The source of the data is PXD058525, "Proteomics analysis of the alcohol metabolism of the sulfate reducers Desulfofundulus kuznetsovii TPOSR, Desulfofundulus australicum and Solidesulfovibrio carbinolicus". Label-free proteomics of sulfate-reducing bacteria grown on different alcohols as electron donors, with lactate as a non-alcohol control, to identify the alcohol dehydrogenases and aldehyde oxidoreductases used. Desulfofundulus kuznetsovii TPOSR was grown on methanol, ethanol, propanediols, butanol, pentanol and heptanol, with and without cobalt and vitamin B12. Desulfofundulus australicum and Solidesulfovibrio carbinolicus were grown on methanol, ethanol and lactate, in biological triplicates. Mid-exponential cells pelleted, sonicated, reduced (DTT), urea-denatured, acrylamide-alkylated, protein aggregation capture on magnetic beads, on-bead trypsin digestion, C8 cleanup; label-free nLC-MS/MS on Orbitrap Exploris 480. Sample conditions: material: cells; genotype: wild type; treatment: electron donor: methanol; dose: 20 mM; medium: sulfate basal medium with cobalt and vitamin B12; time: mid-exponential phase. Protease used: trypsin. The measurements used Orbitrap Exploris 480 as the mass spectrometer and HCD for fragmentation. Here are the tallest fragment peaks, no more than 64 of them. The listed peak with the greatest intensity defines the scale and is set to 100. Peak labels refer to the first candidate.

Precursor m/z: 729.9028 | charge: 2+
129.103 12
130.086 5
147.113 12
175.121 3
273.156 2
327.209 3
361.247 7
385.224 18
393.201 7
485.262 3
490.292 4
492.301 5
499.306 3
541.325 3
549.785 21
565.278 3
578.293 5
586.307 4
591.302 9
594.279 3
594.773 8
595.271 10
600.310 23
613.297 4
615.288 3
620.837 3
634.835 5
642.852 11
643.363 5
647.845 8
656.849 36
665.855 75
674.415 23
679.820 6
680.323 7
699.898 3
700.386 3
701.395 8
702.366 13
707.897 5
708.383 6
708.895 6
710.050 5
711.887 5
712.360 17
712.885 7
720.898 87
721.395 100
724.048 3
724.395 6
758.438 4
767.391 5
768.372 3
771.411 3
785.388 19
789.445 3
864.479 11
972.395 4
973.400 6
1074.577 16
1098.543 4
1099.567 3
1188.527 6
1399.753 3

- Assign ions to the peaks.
  - y1 +K, 147.113
- y3 +TI, 361.247
- y4 +E, 490.292
- y6 +AI, 674.415
- y7 +D, 789.445
- y9 +RE, 1074.577
- b3 +RLD, 385.224
- b4 +R, 541.325
- b6 +ED, 785.388
- b6^2+, 393.201
- b8^2+ +AI, 485.262
- b9 +E, 1098.543
- b9^2+, 549.785
- b10^2+ +T, 600.310
- b11^2+ +I, 656.849
- y1-H2O, 129.103
- y1-NH3, 130.086
- y10-H2O^2+, 586.307
- y11-H2O^2+, 642.852
- b6-H2O, 767.391
- b6-NH3, 768.372
- b10-H2O^2+, 591.302
- b11-H2O^2+, 647.845
- parent-H2O^2+, 720.898
- parent-NH3^2+, 721.395

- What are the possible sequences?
  1. RLDREDAIETIK: secure

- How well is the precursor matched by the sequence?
  The deviation from the calculated m/z of 729.8992 is +5.0 ppm.

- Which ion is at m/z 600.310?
  m/z 600.310 = b10^2+; the first 10 residues (RLDREDAIET), charge 2+.

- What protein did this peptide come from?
  HypC/HybG/HupF family hydrogenase formation chaperone (hypC, A0A4P6HQI2, Solidesulfovibrio carbinolicus), residues 53 to 64.